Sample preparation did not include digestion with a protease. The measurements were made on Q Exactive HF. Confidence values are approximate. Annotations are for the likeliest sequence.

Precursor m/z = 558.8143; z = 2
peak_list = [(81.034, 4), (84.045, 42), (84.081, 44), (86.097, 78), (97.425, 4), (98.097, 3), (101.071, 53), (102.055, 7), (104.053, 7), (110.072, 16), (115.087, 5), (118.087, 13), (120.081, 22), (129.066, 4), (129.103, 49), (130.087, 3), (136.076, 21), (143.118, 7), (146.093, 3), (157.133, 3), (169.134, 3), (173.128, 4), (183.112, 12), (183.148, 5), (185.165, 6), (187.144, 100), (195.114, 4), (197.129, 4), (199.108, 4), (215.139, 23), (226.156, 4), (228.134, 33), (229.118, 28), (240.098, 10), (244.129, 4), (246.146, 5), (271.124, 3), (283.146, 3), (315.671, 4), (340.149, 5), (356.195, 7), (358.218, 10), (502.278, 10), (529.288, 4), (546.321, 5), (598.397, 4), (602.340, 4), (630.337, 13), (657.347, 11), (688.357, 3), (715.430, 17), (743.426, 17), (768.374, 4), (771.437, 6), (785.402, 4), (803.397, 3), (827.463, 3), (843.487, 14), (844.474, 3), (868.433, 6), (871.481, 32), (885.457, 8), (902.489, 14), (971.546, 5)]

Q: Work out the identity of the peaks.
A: 84.045: imm Q-17; 86.097: imm L/I; 101.071: imm Q; 104.053: imm M; 118.087: y1; 187.144: a2; 197.129: b2-18; 215.139: b2; 228.134: y2-18; 229.118: y2-17; 246.146: y2; 315.671: b5^2+; 356.195: y3-18; 502.278: b4; 529.288: int. LMRQ; 630.337: b5; 715.430: a6; 743.426: b6; 771.437: y6; 843.487: a7; 871.481: b7; 885.457: y7-17; 902.489: y7

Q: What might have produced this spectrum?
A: TLMRQLQQV (prob. 99%)

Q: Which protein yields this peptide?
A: Uncharacterized protein C20orf96 (C20orf96, Q9NUD7), residues 228 to 236.

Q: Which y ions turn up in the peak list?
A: y1, y2, y6 and y7.